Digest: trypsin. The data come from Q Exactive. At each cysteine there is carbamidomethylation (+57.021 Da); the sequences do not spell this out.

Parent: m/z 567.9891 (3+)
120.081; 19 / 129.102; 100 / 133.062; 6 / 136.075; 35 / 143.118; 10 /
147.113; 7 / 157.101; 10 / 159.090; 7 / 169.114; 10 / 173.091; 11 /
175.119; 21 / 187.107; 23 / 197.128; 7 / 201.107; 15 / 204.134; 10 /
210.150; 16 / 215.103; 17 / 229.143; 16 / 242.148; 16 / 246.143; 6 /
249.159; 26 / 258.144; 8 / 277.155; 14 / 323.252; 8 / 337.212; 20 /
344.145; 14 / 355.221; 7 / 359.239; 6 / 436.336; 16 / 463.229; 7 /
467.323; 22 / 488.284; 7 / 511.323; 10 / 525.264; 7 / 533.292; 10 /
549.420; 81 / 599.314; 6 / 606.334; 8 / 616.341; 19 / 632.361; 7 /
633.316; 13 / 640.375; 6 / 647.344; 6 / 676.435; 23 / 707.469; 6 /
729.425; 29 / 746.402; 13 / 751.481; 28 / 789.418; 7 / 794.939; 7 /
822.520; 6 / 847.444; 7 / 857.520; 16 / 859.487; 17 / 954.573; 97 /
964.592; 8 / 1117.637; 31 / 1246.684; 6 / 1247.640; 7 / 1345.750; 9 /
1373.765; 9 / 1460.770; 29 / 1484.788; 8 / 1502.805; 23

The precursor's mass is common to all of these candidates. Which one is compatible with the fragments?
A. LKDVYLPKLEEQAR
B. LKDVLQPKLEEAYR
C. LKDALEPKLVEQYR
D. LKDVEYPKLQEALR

D

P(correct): 99%
Peak identities:
y8 954.573
immonium Y 136.075
y9 1117.637
y6 729.425
y12 1460.770
y1 175.119
y5 616.341
y7 857.520
internal DVE 344.145
y11 1345.750
y13²⁺ 794.939
y4 488.284
y10 1246.684
y5-NH3 599.314
y3 359.239
Likely also present: AVAAAPVAVIPR (2+), giving b3 242.148, y7 751.481, y8 822.520, y10 964.592